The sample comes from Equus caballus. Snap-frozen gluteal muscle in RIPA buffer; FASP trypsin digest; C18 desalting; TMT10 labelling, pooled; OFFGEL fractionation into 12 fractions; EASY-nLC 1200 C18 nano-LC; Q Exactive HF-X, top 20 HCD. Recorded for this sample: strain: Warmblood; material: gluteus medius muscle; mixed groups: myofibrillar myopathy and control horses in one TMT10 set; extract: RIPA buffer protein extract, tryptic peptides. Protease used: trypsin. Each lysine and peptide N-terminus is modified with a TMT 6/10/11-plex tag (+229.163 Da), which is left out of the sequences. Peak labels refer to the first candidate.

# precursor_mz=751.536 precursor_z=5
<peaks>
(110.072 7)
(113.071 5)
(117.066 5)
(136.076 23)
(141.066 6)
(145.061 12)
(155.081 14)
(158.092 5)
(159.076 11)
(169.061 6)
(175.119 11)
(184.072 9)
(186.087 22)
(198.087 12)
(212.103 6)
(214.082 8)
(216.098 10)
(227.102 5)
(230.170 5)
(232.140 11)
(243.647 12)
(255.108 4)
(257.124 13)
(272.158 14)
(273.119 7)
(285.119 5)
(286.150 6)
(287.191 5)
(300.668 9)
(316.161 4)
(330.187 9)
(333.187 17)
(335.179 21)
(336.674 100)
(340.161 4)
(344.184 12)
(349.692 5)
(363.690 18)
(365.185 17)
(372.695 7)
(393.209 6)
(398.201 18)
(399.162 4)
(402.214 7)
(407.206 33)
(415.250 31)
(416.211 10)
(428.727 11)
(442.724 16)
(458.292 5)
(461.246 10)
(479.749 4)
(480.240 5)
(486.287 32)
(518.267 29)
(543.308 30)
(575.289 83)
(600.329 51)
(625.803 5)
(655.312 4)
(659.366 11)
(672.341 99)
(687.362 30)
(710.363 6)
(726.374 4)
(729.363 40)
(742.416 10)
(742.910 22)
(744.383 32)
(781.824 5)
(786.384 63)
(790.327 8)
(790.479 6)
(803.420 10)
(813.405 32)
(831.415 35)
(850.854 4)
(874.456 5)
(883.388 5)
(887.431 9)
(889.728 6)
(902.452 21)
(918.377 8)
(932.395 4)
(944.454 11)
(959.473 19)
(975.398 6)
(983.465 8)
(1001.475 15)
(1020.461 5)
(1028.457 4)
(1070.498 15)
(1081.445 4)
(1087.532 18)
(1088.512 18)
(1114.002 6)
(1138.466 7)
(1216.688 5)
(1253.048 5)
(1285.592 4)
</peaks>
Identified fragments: 175.12 y1 +R | 232.14 y2 +G | 333.19 y3 +T | 461.25 y4 +Q | 518.27 y5 +G | 575.29 y6 +G | 672.34 y7 +P | 336.67 y7(2+) | 729.36 y8 +G | 365.19 y8(2+) | 786.38 y9 +G | 887.43 y10 +T | 944.45 y11 +G | 1001.48 y12 +G | 1088.51 y13 +S | 889.73 y27(3+) | 287.19 b1 +G | 415.25 b2 +Q | 486.29 b3 +A | 543.31 b4 +G | 600.33 b5 +G | 687.36 b6 +S | 744.38 b7 +G | 831.42 b8 +S | 902.45 b9 +A | 959.47 b10 +G | 1087.53 b11 +Q | 1020.46 b19(2+) | 158.09 y1-NH3 | 316.16 y3-NH3 | 655.31 y7-NH3 | 983.47 y12-H2O | 1285.59 y15-H2O | 1114.00 y23-H2O(2+) | 726.37 b7-H2O | 813.41 b8-H2O | 1070.50 b11-NH3 | 458.29 a3 | 659.37 a6 | 803.42 a8 | 874.46 a9 | 117.07 internal GS-CO | 141.07 internal SA-H2O | 145.06 internal GS | 155.08 internal GP | 159.08 internal SA | 186.09 internal GQ | 198.09 internal SQ-H2O | 212.10 internal GGP | 216.10 internal SQ | 227.10 internal PE | 255.11 internal QSG-H2O | 257.12 internal QQ | 273.12 internal QSG | 340.16 internal PGGQ | 110.07 imm. H | 136.08 imm. Y | 230.17 intact tag
Match: GQAGGSGSAGQYGSDQQHHQGPESQSGGTGGPGGQTGR
Confidence: secure, 99%
Theoretical neutral mass: 3752.6711 Da
Explained intensity: 75%
Backbone bonds with an ion: 25 of 37
From protein: Myozenin 1 (MYOZ1, A0A9L0RJ58)
Neutral mass: 3752.644 Da
Order not fixed by the main ion series: Y12-H19, Q20-Q25